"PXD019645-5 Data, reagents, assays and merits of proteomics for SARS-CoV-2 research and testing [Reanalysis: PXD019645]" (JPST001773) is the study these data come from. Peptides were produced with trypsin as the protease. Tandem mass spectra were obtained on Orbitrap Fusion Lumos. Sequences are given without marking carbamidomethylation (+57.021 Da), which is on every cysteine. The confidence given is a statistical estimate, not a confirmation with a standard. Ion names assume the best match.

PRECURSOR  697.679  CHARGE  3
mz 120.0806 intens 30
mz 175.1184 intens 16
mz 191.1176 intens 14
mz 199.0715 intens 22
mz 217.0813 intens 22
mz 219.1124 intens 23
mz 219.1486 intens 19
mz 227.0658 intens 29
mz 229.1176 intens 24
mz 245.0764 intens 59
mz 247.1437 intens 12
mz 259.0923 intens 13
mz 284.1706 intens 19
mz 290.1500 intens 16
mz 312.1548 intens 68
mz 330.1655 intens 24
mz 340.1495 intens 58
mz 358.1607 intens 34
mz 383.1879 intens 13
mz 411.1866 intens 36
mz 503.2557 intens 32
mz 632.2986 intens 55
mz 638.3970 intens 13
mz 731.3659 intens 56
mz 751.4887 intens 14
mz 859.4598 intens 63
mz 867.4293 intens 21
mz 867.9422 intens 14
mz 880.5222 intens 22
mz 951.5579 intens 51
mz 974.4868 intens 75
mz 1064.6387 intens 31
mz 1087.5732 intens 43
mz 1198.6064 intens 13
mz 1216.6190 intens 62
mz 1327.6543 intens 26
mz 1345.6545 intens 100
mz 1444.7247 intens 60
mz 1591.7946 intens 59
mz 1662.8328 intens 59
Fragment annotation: {"175.1184": "y1", "503.2557": "y4", "632.2986": "y5", "731.3659": "y6", "859.4598": "y7", "974.4868": "y8", "1087.5732": "y9", "1216.6190": "y10", "1345.6545": "y11", "1444.7247": "y12", "1591.7946": "y13", "1662.8328": "y14", "867.4293": "y15 2+", "245.0764": "b2", "358.1607": "b3", "1198.6064": "y10-H2O", "1327.6543": "y11-H2O", "227.0658": "b2-H2O", "340.1495": "b3-H2O", "411.1866": "b4-H2O", "217.0813": "a2", "330.1655": "a3", "191.1176": "AF-CO internal", "219.1124": "AF internal", "219.1486": "FV-CO internal", "229.1176": "DL internal", "247.1437": "FV internal", "259.0923": "EE internal", "290.1500": "AAF internal", "120.0806": "imm. F"}
Possible peptides:
1. EDLAAFVEELDKVEAQER	99%
PTMs: none
Chemical formula: C90H143N23O34
Calculated monoisotopic mass: 2090.0168 Da
Explained intensity: 81%
Bond coverage: 14 of 17
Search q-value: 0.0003
Order not fixed by the main ion series: E1-D2, A15-E17